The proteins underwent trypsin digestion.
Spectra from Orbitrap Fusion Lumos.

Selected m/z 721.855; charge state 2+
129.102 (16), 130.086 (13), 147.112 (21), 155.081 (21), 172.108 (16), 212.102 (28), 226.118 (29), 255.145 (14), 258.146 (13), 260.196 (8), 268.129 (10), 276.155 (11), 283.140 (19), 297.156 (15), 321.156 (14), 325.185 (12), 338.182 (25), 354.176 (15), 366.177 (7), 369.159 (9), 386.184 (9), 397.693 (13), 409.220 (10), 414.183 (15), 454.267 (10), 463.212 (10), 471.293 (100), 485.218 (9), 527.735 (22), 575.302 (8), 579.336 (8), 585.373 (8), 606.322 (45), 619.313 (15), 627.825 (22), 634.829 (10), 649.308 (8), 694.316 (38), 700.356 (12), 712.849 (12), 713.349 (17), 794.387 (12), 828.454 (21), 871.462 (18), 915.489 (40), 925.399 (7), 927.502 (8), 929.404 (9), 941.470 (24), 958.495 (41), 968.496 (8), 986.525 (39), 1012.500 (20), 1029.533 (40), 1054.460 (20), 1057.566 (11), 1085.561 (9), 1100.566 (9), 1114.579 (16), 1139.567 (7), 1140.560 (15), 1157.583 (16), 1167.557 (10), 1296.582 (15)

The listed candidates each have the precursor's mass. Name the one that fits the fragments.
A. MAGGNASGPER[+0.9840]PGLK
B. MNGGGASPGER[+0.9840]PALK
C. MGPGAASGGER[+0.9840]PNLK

Result: C, MGPGAASGGER[+0.9840]PNLK.

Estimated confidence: good
Peak assignments: y1-18 at 129.102 | y1-17 at 130.086 | y1 at 147.112 | internal GPG at 212.102 | internal PGA at 226.118 | y2 at 260.196 | internal GPGA at 283.140 | internal PGAA at 297.156 | internal PNL at 325.185 | a5 at 386.184 | b5 at 414.183 | y4-17 at 454.267 | y4 at 471.293 | b6 at 485.218 | y13-17^2+ at 619.313 | y13^2+ at 627.825 | precursor-18^2+ at 712.849 | precursor-17^2+ at 713.349 | y8 at 871.462 | y9-17 at 941.470 | y9 at 958.495 | y10-17 at 1012.500 | y10 at 1029.533 | y11 at 1100.566 | y12-18 at 1139.567 | y12-17 at 1140.560 | y12 at 1157.583